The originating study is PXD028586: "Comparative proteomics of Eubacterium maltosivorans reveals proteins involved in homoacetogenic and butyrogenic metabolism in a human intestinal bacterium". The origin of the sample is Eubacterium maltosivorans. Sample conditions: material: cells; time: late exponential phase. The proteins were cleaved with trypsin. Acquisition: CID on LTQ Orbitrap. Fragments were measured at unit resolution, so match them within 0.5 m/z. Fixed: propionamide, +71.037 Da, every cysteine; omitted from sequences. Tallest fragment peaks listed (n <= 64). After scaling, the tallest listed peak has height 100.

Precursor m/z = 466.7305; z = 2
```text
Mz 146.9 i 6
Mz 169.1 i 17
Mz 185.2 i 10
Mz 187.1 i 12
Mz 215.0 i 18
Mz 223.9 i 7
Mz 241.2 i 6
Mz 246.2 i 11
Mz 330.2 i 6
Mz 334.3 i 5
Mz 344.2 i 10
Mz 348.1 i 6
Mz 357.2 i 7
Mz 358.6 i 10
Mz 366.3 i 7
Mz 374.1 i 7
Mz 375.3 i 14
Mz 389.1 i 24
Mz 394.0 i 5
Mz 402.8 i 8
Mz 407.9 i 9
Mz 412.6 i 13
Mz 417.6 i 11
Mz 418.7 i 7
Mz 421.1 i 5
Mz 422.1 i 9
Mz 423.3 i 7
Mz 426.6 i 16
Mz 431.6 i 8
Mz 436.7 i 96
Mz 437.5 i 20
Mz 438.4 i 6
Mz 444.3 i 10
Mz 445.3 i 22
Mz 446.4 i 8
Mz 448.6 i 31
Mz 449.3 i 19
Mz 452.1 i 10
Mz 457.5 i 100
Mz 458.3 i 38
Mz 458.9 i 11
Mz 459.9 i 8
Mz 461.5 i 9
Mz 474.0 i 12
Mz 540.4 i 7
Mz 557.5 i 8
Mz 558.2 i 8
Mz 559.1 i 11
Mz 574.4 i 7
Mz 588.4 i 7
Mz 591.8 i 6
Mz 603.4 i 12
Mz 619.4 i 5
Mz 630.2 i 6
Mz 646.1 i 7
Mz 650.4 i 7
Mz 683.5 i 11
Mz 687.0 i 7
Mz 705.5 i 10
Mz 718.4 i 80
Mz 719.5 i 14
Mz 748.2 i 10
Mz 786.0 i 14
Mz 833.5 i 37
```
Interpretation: VDDEVEVK
Confidence in the match: very strong
Close rivals: none found
PTMs: none
Chemical formula: C39H65N9O17
Theoretical neutral mass: 931.4498 Da
Matched intensity: 34%
From protein: 4-hydroxy-3-methylbut-2-enyl diphosphate reductase (ispH, A0A2A5TA71)
Residues: 589-596
Measured neutral mass: 931.446 Da
Peak identities: y1 146.9; a2 187.1; b2 215.0; y2 246.2; b3 330.2; y3-H2O 357.2; y3 375.3; p-H2O 2+ 457.5; b5 558.2; y5 603.4; y6 718.4; y6 13C 719.5; y7 833.5